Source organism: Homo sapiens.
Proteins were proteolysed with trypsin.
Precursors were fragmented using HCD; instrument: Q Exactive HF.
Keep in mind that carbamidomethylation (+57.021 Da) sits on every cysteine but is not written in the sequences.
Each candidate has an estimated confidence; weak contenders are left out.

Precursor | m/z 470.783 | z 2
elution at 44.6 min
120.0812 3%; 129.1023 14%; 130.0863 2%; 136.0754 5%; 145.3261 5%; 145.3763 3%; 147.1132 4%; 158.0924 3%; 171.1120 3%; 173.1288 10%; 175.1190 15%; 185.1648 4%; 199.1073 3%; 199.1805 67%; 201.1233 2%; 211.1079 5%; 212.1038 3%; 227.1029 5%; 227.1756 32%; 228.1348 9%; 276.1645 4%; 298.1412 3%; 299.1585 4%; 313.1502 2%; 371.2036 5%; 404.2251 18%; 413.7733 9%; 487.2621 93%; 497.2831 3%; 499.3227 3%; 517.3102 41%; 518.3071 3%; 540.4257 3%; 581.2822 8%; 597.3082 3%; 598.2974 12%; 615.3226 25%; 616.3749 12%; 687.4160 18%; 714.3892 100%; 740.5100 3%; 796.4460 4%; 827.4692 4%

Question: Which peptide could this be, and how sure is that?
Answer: LIVQPNTR, probability 99%

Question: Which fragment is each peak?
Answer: 158.0924 y1-17, 175.1190 y1, 199.1805 a2, 212.1038 int PN, 227.1756 b2, 228.1348 int VQ, 276.1645 y2, 299.1585 y5-18^2, 313.1502 int PNT, 487.2621 y4, 597.3082 y5-18, 598.2974 y5-17, 615.3226 y5, 714.3892 y6, 827.4692 y7

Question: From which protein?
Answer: Dipeptidyl peptidase 3 (DPP3, Q9NY33), residues 671 to 678.